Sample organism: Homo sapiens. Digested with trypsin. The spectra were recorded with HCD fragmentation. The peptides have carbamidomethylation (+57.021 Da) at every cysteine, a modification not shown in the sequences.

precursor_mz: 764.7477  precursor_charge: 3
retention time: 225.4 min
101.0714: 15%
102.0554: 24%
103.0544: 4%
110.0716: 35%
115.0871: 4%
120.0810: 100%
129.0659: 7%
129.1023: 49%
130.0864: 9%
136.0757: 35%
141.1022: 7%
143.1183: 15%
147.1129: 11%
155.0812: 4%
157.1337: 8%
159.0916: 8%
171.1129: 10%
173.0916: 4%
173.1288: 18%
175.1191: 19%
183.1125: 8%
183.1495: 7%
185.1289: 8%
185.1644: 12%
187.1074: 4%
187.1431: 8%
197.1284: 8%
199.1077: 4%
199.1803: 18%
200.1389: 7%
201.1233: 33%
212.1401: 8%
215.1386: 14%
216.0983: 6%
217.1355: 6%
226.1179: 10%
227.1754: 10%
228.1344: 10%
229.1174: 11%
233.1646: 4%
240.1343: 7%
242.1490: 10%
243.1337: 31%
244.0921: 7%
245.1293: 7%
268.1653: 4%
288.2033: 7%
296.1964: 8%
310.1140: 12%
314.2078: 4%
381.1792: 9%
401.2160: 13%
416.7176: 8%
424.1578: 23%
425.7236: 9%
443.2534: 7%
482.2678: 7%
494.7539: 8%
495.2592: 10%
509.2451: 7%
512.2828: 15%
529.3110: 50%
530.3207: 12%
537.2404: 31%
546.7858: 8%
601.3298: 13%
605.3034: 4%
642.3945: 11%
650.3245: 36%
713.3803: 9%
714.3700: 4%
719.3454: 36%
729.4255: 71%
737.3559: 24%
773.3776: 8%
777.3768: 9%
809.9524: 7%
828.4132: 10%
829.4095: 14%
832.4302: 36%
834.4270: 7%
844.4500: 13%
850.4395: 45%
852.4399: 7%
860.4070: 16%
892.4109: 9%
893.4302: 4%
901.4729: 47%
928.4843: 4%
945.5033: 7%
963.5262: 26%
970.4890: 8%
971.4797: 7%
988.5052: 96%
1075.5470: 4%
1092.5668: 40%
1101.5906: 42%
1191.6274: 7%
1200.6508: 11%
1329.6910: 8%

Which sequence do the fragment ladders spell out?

The precursor's neutral mass is 2291.221 Da, given m/z 764.7477 and charge 3+.

y series from the C-terminal end, starting value H2O + H+ (19.018):
y1 147.1129: +128.0951 = K
y 529.3110: +382.1981 = a gap of unknown composition
y 642.3945: +113.0835 = L/I
y 729.4255: +87.0310 = S
y 844.4500: +115.0245 = D
y 901.4729: +57.0229 = G
y 988.5052: +87.0323 = S
y 1101.5906: +113.0854 = L/I
y 1200.6508: +99.0602 = V
y 1329.6910: +129.0402 = E
Delta (MH+ - last y): 962.54 = a gap of unknown composition

b ions, from the N-terminus, starting at a proton (1.007):
b 310.1140: +309.1067 = a gap of unknown composition
b 424.1578: +114.0438 = N
b 537.2404: +113.0826 = L/I
b 650.3245: +113.0841 = L/I
b 737.3559: +87.0314 = S
b 850.4395: +113.0836 = L/I
b 963.5262: +113.0867 = L/I
b 1092.5668: +129.0406 = E
b 1191.6274: +99.0606 = V

Combined: <309.1067>NLLSLLEVLSGDSL<382.1981>K. These steps give only the mass of each gap. Mass does not tell L from I, so L stands for either.

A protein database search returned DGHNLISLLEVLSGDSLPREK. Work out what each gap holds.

- DGH: calculated 309.107, observed 309.1067
- PRE: calculated 382.196, observed 382.1981
The peptide's calculated mass is 2291.212 Da.

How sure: 0.99
Fragment assignments:
y1 +K 147.1129
y4 +PRE 529.3110
y5 +L 642.3945
y6 +S 729.4255
y7 +D 844.4500
y8 +G 901.4729
y9 +S 988.5052
y9++ 494.7539
y10 +L 1101.5906
y11 +V 1200.6508
y12 +E 1329.6910
b3 +DGH 310.1140
b4 +N 424.1578
b5 +L 537.2404
b6 +I 650.3245
b7 +S 737.3559
b8 +L 850.4395
b8++ 425.7236
b9 +L 963.5262
b9++ 482.2678
b10 +E 1092.5668
b10++ 546.7858
b11 +V 1191.6274
y1-H2O 129.1023
y1-NH3 130.0864
y4-NH3 512.2828
y9-H2O 970.4890
y9-NH3 971.4797
y13-NH3++ 713.3803
b7-H2O 719.3454
b8-H2O 832.4302
b8-H2O++ 416.7176
b9-H2O 945.5033
b10-NH3 1075.5470
a5 509.2451
internal IS-CO 173.1288
internal IS-H2O 183.1125
internal LI-CO 199.1803
internal NL-CO 200.1389
internal IS 201.1233
internal LE-CO 215.1386
internal LI 227.1754
internal NL 228.1344
internal EV 229.1174
internal LE 243.1337
internal LIS-H2O 296.1964
internal LIS 314.2078
Imm-E 102.0554
Imm-H 110.0716